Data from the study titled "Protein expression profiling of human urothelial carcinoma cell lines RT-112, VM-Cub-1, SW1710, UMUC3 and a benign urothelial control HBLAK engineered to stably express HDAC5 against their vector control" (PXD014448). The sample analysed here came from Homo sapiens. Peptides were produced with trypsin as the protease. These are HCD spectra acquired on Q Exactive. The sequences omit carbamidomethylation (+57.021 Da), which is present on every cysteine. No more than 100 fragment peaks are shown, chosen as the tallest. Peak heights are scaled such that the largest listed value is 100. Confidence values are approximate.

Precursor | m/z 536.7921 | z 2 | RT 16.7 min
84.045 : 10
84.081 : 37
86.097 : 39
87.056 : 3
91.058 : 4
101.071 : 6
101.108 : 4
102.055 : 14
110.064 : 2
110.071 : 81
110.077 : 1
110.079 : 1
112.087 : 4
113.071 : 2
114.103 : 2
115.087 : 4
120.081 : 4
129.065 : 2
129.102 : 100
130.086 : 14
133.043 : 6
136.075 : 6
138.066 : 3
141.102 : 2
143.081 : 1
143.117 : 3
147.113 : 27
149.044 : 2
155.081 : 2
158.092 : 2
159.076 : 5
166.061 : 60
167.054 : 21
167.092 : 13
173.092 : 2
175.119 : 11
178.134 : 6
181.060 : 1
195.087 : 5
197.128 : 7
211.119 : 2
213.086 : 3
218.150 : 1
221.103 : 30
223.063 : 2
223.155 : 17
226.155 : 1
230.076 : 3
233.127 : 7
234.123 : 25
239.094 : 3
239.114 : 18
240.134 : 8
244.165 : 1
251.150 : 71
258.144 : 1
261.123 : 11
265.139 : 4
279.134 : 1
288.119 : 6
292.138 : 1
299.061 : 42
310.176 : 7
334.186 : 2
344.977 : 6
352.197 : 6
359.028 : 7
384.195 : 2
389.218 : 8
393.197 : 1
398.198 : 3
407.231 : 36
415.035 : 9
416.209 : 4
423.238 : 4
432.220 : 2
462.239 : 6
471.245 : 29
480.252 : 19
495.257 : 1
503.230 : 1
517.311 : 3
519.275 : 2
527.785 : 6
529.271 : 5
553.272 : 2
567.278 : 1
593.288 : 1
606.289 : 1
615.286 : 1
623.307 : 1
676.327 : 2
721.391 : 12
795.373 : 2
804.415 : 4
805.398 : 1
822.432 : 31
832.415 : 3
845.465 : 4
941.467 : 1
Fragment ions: y1 +K 147.113, y2 +Y 310.176, y3 +P 407.231, y6 +ADK 721.391, y7 +T 822.432, y8++ +H 480.252, b2 +IH 251.150, b3 +T 352.197, b4 +A 423.238, y1-H2O 129.102, y1-NH3 130.086, y3-H2O 389.218, y4-H2O 517.311, y7-H2O 804.415, y7-NH3 805.398, y8-H2O 941.467, y8-H2O++ 471.245, b3-H2O 334.186, a2 223.155, precursor-H2O++ 527.785, int. TA-H2O 155.081, int. TA 173.092, int. HT-CO 211.119, int. HT-H2O 221.103, int. KP 226.155, int. PY-CO 233.127, int. HT 239.114, int. PY 261.123, int. TAD 288.119, imm K-NH3 84.081, imm L/I 86.097, imm K 101.108, imm H 110.071, imm Y 136.075
Ranking:
* IHTADKPYK (35%)
Precursor neutral mass: 1071.570 Da